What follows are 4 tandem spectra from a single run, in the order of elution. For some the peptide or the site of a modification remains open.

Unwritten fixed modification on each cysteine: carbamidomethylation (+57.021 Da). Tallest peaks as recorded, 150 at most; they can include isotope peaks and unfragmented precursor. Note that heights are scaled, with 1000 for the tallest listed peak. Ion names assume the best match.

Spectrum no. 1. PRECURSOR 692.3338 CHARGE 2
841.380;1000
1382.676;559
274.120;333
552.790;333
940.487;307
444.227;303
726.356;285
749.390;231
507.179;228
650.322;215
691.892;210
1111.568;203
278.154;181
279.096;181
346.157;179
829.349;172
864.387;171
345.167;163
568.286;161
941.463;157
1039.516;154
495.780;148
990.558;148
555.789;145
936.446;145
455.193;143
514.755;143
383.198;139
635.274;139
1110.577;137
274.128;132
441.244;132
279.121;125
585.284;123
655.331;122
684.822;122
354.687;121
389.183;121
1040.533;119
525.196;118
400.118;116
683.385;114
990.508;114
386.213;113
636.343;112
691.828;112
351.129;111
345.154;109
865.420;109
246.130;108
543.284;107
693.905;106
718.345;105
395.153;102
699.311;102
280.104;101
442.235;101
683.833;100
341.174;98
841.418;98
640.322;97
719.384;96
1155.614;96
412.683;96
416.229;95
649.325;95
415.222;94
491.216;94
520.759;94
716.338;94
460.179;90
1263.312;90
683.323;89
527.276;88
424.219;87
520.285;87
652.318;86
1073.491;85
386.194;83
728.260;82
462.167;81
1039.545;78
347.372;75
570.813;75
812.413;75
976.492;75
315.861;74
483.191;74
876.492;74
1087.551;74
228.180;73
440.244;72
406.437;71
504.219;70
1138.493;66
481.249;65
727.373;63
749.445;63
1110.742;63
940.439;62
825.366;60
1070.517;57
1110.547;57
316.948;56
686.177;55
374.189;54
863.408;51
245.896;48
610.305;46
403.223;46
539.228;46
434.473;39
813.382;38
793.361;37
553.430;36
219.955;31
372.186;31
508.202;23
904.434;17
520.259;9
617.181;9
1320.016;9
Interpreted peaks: y2 = 278.154 | y4 = 520.285 | y5 = 649.325 | y7 = 876.492 | y9++ = 552.790 | y10++ = 610.305 | b2 = 279.096 | b4 = 507.179 | b5 = 635.274 | b7 = 863.408 | b8 = 976.492 | y3-H2O = 389.183 | y9-NH3 = 1087.551 | b6-H2O = 716.338 | parent-NH3++ = 683.323
Best hit: YDNNKVEIEMK selected as M+1
Conf.: 0.90
Alternative assignments: nothing close
Mods: none | Monoisotopic mass: 1381.6548 Da | Matched intensity: 13% | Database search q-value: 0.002

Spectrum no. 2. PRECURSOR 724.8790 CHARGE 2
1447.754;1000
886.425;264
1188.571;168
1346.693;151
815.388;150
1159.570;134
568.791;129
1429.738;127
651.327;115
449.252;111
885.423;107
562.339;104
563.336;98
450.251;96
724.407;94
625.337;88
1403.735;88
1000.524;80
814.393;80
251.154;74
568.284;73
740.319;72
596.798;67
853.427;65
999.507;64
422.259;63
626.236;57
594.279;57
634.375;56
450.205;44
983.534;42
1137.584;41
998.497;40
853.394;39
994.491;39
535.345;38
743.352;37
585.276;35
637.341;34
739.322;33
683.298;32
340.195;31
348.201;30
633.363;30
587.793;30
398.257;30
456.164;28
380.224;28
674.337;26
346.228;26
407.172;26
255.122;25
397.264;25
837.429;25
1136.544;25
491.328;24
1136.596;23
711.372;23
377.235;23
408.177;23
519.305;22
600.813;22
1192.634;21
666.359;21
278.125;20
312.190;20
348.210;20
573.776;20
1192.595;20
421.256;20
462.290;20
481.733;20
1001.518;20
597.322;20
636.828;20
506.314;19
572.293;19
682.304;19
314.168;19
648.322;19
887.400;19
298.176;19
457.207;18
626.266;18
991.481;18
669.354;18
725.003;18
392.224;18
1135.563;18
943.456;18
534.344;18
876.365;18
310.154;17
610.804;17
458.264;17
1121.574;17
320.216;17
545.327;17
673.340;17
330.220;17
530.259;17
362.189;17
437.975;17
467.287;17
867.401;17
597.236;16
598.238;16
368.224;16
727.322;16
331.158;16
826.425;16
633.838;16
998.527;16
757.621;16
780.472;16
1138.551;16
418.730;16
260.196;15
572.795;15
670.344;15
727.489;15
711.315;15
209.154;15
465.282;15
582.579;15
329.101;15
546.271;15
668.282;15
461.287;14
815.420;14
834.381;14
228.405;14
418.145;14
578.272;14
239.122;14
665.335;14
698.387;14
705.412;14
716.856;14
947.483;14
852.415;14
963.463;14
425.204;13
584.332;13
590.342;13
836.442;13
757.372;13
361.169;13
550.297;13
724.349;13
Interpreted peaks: y2 = 260.196 | y6 = 743.352 | y7 = 814.393 | y8 = 885.423 | y9 = 998.497 | y10 = 1135.563 | y10++ = 568.284 | y12++ = 673.340 | b3 = 312.190 | b4 = 449.252 | b5 = 562.339 | b6 = 633.363 | b11++ = 594.279 | y3-NH3 = 380.224 | y8-H2O = 867.401 | b11-H2O++ = 585.276 | a4 = 421.256 | y10++ iso1 = 568.791 | y8 iso1 = 886.425 | y9 iso1 = 999.507
Best hit: TPLHIAACEGHLK selected as M+2
Conf.: 0.70
Alternative assignments: nothing close

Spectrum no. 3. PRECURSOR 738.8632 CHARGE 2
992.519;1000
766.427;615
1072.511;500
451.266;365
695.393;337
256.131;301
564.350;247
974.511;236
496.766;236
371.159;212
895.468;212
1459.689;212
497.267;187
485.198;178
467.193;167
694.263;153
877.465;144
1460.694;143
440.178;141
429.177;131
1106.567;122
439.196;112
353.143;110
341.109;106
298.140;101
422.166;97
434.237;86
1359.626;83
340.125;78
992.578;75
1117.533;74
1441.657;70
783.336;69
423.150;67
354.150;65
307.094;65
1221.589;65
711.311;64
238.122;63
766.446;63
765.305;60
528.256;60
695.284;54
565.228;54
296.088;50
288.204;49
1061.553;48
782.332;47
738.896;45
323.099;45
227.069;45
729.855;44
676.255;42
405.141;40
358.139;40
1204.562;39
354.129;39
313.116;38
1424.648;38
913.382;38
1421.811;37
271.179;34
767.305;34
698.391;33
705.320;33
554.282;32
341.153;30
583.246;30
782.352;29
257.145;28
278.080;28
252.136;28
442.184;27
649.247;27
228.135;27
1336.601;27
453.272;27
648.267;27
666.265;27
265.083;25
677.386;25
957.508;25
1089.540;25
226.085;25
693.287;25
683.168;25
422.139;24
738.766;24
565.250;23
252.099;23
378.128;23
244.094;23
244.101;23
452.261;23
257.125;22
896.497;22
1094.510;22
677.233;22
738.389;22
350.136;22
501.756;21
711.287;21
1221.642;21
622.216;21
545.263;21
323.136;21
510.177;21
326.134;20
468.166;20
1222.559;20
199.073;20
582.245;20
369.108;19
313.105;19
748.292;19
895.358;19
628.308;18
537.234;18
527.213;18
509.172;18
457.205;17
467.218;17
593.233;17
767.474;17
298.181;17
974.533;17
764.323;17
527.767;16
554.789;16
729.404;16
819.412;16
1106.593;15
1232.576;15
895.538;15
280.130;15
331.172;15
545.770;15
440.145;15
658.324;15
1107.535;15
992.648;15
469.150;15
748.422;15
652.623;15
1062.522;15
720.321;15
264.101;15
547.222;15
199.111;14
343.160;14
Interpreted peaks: y2 = 288.204 | y3 = 451.266 | y4 = 564.350 | y5 = 695.393 | y6 = 766.427 | y7 = 895.468 | y8 = 992.519 | y8++ = 496.766 | y9 = 1106.567 | y10 = 1221.589 | b2 = 256.131 | b3 = 371.159 | b4 = 485.198 | b5 = 582.245 | b6 = 711.287 | b7 = 782.332 | b8 = 913.382 | y2-NH3 = 271.179 | y3-NH3 = 434.237 | y7-H2O = 877.465 | y8-H2O = 974.511 | y9-NH3 = 1089.540 | y9-NH3++ = 545.263 | y10-NH3 = 1204.562 | b2-H2O = 238.122 | b3-H2O = 353.143 | b3-NH3 = 354.129 | b4-H2O = 467.193 | b4-NH3 = 468.166 | b5-NH3 = 565.228 | b6-H2O = 693.287 | b6-NH3 = 694.263 | b7-H2O = 764.323 | b7-NH3 = 765.305 | b8-H2O = 895.358 | a2 = 228.135 | a3 = 343.160 | a4 = 457.205 | parent-H2O++ = 729.855 | internal QD = 244.094 | internal PEA-H2O = 280.130 | internal PEA = 298.140 | internal PEAM = 429.177 | y8++ iso1 = 497.267
Best hit: (+27.99)-VQDNPEAMIYLR
Conf.: 0.85
Alternative assignments: nothing close
Mods: formylation on the N-terminus | Monoisotopic mass: 1475.7079 Da | Matched intensity: 58% | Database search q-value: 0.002

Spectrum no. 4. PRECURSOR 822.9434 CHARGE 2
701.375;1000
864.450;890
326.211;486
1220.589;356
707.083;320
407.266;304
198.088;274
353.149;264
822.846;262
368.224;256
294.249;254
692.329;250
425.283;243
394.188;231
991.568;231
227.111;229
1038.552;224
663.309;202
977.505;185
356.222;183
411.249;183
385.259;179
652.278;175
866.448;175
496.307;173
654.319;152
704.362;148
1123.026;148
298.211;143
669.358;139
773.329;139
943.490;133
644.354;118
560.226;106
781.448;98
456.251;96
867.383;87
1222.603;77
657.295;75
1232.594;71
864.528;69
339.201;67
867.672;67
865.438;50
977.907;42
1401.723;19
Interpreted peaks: y3 = 385.259 | y5 = 644.354 | y6 = 701.375 | y7 = 864.450 | y8 = 977.505 | y10 = 1220.589 | b3 = 326.211 | b4 = 425.283 | b7 = 781.448 | y3-NH3 = 368.224 | b4-H2O = 407.266 | a3 = 298.211
Best hit: (+27.99)-LAIVDQLYGMQPLR
Conf.: 0.60
Alternative assignments: (+27.99)-LAIVDQLYGMQPIR (0.30)
These differ only by I and L, which have the same mass.

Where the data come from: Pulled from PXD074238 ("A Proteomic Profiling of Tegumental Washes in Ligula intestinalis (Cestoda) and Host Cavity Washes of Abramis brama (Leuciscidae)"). The study characterises the host–parasite interface between Ligula intestinalis plerocercoids and their fish host, the common bream. Proteomes of tegumental washes from the parasite surface and of body cavity washes from infected and uninfected bream were compared, with each sample run in duplicate. Proteolysis: trypsin. The instrument in this experiment was timsTOF Pro.